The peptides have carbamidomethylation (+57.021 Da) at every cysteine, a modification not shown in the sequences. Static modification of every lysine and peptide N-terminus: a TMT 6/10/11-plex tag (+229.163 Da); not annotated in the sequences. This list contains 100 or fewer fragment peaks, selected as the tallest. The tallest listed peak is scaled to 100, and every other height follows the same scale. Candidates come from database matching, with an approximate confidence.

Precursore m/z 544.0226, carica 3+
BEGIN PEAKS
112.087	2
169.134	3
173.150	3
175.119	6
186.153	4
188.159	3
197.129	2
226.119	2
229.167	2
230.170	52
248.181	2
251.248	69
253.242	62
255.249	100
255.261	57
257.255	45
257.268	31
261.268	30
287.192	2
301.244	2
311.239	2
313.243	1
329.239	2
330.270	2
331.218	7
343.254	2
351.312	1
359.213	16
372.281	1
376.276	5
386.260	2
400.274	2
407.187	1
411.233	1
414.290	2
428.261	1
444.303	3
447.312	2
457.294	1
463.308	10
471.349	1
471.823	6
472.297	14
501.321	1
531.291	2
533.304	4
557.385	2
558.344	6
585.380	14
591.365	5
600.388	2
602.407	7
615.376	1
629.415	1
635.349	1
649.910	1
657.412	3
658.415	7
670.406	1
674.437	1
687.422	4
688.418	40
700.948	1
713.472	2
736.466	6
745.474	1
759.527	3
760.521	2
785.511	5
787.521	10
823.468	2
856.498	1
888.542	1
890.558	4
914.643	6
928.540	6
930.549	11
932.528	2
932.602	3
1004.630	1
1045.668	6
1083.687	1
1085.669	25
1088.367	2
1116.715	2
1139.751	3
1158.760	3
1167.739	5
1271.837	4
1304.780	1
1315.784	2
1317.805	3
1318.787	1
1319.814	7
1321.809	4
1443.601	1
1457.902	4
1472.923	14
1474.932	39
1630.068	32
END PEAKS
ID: ELLKPQSK (0.99)
Modifications: only the fixed ones
Mass error: +1.6 ppm
Share of listed intensity explained: 22%
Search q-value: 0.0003
Observed mass: 1629.046 Da
Fragment annotation: 230.170 tag ion, 688.418 y4, 359.213 b1, 472.297 b2, 585.380 b3, 463.308 y2, 331.218 a1, 1045.668 y5, 471.823 b4++, 591.365 y3, 376.276 y1, 1167.739 b6, 1271.837 y7, 1158.760 y6, 444.303 a2, 1139.751 a6, 557.385 a3, 670.406 y4-H2O

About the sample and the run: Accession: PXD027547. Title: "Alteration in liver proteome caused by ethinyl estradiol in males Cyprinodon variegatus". The sample was taken from Cyprinodon variegatus. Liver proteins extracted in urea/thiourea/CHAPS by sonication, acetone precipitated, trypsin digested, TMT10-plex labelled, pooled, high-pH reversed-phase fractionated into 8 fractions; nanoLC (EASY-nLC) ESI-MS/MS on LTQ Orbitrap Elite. Conditions of this sample: run type: fraction series; material: liver; sex: male; TMT mix: 5 ethinyl estradiol 100 ng/L pools and 5 solvent control (DMSO) pools; time: 7 days exposure. Proteins were cut into peptides with trypsin. Source instrument: LTQ Orbitrap Elite.